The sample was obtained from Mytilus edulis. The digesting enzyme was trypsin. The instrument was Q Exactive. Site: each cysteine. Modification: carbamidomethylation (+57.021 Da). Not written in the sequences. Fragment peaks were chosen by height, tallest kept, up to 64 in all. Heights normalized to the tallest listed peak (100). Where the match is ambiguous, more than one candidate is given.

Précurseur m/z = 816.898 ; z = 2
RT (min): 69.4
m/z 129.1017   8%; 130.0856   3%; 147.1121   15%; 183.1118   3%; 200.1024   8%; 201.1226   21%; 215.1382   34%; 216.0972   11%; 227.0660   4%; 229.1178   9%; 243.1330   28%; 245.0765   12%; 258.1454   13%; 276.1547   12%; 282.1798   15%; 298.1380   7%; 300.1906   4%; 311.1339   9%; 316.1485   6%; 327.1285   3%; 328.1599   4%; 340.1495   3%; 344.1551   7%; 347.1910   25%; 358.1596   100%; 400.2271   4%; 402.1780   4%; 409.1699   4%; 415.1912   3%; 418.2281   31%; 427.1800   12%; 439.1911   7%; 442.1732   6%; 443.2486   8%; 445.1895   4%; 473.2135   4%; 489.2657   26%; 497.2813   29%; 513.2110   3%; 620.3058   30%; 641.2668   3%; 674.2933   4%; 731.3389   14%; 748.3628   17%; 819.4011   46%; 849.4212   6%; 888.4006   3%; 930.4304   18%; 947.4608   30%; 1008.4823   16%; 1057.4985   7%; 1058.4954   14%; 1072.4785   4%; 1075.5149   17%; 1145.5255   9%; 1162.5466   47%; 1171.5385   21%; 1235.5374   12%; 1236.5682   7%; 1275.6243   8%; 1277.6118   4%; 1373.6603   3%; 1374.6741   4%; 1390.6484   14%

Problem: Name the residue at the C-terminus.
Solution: Lysine (K).

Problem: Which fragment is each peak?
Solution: y1 = 147.1121 | y2 = 276.1547 | y3 = 347.1910 | y4 = 418.2281 | y5 = 489.2657 | y6 = 620.3058 | y7 = 748.3628 | y8 = 819.4011 | y9 = 947.4608 | y10 = 1075.5149 | y11 = 1162.5466 | y12 = 1275.6243 | y13 = 1390.6484 | b2 = 243.1330 | b3 = 358.1596 | y1-H2O = 129.1017 | y1-NH3 = 130.0856 | y2-H2O = 258.1454 | y7-NH3 = 731.3389 | y9-NH3 = 930.4304 | y10-H2O = 1057.4985 | y10-NH3 = 1058.4954 | y11-NH3 = 1145.5255 | b3-H2O = 340.1495 | a2 = 215.1382 | LS-H2O internal = 183.1118 | QA internal = 200.1024 | LS internal = 201.1226 | SQ internal = 216.0972 | ED-H2O internal = 227.0660 | DL internal = 229.1178 | ED internal = 245.0765 | DLS-H2O internal = 298.1380 | DLS internal = 316.1485 | QQA internal = 328.1599 | SQQ internal = 344.1551 | AQMA internal = 402.1780 | SQQA internal = 415.1912 | EDLS internal = 445.1895

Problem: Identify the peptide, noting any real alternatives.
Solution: IEDLSQQAQMAAAEK
P(correct): 99%
Another precursor seems to contribute: VSLVYGQM(ox)NEPPGAR, charge 2, m/z 817.40; its peaks: b3 = 300.1906 | y4 = 400.2271 | y5 = 497.2813 | b9 = 1008.4823 | y10 = 1072.4785 | y11 = 1235.5374